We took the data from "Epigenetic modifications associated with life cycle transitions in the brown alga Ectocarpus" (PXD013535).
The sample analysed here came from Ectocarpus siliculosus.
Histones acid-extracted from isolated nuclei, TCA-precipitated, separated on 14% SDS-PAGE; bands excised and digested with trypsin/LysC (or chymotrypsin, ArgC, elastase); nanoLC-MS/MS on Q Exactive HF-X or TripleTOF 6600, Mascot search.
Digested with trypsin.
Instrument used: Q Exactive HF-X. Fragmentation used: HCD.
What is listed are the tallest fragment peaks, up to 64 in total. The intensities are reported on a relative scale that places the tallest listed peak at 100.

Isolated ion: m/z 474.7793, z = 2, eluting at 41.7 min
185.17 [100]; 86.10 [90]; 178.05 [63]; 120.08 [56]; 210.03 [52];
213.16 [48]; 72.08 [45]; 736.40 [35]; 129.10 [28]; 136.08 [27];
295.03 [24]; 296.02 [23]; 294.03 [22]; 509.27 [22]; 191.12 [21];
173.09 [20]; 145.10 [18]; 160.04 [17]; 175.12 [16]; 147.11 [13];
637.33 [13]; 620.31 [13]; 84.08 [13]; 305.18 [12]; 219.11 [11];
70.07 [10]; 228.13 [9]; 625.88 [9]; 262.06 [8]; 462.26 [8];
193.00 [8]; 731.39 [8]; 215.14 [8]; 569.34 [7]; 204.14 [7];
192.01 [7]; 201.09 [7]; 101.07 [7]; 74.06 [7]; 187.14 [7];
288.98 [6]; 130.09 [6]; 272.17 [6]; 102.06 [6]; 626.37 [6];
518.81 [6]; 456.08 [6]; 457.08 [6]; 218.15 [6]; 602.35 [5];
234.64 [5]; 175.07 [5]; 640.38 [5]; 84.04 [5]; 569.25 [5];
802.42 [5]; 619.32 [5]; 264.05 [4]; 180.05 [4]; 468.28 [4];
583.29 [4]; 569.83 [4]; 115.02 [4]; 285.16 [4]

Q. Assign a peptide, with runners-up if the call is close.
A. VIVQGFTGK, secure, 99%

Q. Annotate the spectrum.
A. 72.08 is imm(V); 74.06 is imm(T); 84.04 is imm(Q-NH3); 84.08 is imm(K-NH3); 86.10 is imm(L/I); 101.07 is imm(Q); 120.08 is imm(F); 129.10 is y1-H2O; 130.09 is y1-NH3; 147.11 is y1; 185.17 is a2; 204.14 is y2; 213.16 is b2; 228.13 is int VQ; 285.16 is int VQG; 305.18 is y3; 509.27 is y5; 619.32 is y6-H2O; 620.31 is y6-NH3; 626.37 is b6-H2O; 637.33 is y6; 736.40 is y7

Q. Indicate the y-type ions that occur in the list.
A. y1, y2, y3, y5, y6 and y7.